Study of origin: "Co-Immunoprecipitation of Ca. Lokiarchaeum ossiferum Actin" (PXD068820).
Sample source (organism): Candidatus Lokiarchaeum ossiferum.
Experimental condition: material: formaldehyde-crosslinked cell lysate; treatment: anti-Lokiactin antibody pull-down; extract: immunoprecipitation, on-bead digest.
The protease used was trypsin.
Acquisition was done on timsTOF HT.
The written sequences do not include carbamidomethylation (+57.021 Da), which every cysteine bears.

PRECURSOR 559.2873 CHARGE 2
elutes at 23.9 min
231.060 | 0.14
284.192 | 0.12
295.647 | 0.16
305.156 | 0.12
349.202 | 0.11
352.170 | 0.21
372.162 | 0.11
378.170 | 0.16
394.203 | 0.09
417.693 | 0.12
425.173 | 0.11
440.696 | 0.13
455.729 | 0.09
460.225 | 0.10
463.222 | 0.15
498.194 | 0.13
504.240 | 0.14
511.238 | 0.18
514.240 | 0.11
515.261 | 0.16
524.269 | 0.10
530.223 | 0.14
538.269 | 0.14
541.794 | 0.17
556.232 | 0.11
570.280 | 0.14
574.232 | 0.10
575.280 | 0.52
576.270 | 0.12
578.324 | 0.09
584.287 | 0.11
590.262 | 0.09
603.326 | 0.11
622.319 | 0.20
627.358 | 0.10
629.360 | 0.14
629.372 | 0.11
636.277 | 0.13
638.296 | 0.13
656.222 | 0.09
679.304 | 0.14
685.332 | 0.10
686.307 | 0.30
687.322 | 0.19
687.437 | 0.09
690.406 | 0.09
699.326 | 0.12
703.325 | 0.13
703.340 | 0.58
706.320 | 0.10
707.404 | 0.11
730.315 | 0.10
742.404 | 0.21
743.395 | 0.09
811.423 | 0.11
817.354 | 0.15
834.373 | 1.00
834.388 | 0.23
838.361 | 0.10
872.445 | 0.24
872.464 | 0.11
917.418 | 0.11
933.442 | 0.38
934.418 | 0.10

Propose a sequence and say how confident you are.
ALVMQAENNK
Estimated confidence: firm
Other contenders: none

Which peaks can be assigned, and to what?
284.192 -> b3 | 352.170 -> y6++ | 417.693 -> y7++ | 504.240 -> y4 | 515.261 -> y9-NH3++ | 575.280 -> y5 | 685.332 -> y6-H2O | 686.307 -> y6-NH3 | 703.340 -> y6 | 817.354 -> y7-NH3 | 834.373 -> y7 | 933.442 -> y8